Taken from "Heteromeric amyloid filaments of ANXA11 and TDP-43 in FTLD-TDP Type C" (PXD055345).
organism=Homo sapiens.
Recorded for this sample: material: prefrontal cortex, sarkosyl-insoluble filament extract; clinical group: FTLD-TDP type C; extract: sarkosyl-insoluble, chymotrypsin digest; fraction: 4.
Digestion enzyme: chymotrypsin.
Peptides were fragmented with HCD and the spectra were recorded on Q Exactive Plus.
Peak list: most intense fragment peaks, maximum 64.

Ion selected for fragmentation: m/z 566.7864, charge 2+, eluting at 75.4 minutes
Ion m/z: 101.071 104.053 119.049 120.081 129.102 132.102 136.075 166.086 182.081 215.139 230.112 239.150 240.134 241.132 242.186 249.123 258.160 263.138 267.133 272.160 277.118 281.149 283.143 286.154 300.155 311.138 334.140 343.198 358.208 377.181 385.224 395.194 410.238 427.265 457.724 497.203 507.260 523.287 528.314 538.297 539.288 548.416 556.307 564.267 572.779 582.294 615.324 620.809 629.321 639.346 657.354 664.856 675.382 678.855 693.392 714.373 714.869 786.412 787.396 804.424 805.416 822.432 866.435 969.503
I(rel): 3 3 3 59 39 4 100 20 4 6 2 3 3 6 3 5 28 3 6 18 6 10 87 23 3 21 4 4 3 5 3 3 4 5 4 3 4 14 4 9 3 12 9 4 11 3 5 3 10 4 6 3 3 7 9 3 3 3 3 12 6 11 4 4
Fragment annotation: 166.086 [y1], 267.133 [y2], 395.194 [y3], 523.287 [y4], 693.392 [y6], 822.432 [y7], 969.503 [y8], 311.138 [b2], 497.203 [b4], 866.435 [b7], 249.123 [y2-H2O], 377.181 [y3-H2O], 675.382 [y6-H2O], 804.424 [y7-H2O], 805.416 [y7-NH3], 283.143 [a2], 230.112 [int(QT)], 242.186 [int(IK)], 277.118 [int(FE)], 300.155 [int(EGI)], 334.140 [int(FEG)], 358.208 [int(KQT)], 427.265 [int(GIKQ)], 101.071 [immonium Q], 120.081 [immonium F], 136.075 [immonium Y]
Top candidate: YFEGIKQTF (confidence 99%)
Modifications: none | Formula: C55H77N11O15 | Monoisotopic mass: 1131.5601 Da | Mass error: -1.6 ppm | Explained intensity: 59% | Protein: Activator of 90 kDa heat shock protein ATPase homolog 1 (AHSA1, O95433) | Location: 323-331 | Taxon: Homo sapiens | Neutral mass: 1131.558 Da | Stretches of unproven order: none